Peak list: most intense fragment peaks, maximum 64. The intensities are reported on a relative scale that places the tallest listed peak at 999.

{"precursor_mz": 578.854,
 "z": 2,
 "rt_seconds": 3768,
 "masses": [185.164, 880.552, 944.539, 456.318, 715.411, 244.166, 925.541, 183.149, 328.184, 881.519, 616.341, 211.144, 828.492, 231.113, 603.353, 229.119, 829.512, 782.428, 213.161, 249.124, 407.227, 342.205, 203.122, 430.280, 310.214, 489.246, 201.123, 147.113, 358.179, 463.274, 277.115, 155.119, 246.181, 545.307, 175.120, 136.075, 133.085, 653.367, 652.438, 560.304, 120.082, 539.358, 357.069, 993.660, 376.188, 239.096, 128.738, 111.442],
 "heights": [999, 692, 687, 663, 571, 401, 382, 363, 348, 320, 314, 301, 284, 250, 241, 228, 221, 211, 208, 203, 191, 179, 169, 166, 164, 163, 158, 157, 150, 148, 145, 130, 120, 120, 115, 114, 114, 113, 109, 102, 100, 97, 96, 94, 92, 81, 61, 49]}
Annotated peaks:
m/z 147.113: y1
m/z 185.164: a2
m/z 213.161: b2
m/z 246.181: y2
m/z 310.214: internal-PIV
m/z 328.184: b3
m/z 358.179: internal-IM(+15.99)P
m/z 456.318: y4
m/z 539.358: y5-CH4SO
m/z 603.353: y5
m/z 652.438: y6-CH4SO
m/z 829.512: y7
m/z 880.552: y8-CH4SO
m/z 944.539: y8
Call: VIDLIM(+15.99)PIVK
Match confidence: near certain
Mods: oxidation on M6
Formula: C54H97N11O14S
Intensity explained: 43%

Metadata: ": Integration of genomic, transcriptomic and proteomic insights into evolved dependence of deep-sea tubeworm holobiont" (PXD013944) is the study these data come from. Conditions of this sample: organism: Paraescarpia echinospica with endosymbiont; material: trophosome; setting: deep-sea cold seep. Proteolysis: trypsin. Instrument | LTQ Orbitrap.